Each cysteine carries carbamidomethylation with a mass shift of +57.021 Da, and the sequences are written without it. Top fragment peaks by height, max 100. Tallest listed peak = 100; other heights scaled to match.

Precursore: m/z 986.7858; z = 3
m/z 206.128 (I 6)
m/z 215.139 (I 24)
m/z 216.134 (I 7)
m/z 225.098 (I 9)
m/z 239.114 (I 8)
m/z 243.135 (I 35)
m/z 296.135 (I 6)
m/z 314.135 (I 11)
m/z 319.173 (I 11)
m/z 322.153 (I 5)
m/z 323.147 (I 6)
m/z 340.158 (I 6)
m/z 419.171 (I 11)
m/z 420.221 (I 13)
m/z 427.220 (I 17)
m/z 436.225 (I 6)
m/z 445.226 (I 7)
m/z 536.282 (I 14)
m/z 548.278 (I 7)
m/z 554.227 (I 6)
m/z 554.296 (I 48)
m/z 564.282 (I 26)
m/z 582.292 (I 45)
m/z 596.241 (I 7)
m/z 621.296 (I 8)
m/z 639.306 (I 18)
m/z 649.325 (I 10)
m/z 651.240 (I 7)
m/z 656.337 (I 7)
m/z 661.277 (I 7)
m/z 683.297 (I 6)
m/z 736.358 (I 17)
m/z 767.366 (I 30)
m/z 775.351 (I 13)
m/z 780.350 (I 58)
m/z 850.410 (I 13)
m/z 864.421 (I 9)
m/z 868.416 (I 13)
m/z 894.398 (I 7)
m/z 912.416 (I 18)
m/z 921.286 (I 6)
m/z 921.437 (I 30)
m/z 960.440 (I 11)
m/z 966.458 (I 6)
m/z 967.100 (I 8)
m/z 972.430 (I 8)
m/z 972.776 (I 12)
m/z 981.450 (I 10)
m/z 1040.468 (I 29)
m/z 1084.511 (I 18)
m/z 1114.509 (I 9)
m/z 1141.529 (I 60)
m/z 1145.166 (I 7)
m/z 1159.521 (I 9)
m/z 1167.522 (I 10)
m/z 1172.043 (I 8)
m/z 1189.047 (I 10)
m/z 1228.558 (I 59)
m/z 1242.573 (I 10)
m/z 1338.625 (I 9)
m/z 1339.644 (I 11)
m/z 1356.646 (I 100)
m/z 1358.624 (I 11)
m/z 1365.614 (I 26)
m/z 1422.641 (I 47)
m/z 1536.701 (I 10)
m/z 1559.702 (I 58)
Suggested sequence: LETTHGQTGDTTRHGHSGYGQSTQTGSR as its M+1 isotope [very strong, 99%]
Chemical formula: C118H185N43O47 | Matched intensity: 66% | Backbone bonds with an ion: 21 of 27 | Source protein: Filaggrin-2 (FLG2, Q5D862) | Order taken from the database: L1-E2, G9-D10, S17-G18, G26-R28
Ion assignments: 215.139 = a2, 225.098 = HS internal, 239.114 = TH internal, 243.135 = b2, 296.135 = THG internal, 319.173 = y3, 323.147 = HGQ internal, 420.221 = y4, 427.220 = b4-H2O, 445.226 = b4, 548.278 = y5, 554.296 = a5, 564.282 = b5-H2O, 582.292 = b5, 621.296 = b6-H2O, 639.306 = b6, 649.325 = y6, 736.358 = y7, 767.366 = b7, 780.350 = y15 2+, 850.410 = b8-H2O, 864.421 = y8, 868.416 = b8, 921.437 = y9, 1040.468 = b10, 1084.511 = y10, 1141.529 = b11, 1228.558 = y12, 1242.573 = b12, 1365.614 = y13, 1422.641 = y14, 1559.702 = y15

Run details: The specimen is from Homo sapiens. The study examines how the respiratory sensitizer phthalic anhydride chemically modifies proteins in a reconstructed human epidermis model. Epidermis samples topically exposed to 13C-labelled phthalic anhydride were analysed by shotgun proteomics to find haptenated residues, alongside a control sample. Recorded for this sample: material: reconstructed human epidermis; treatment: phthalic anhydride (13C). The proteins had been digested by trypsin. Data were collected on Q Exactive HF.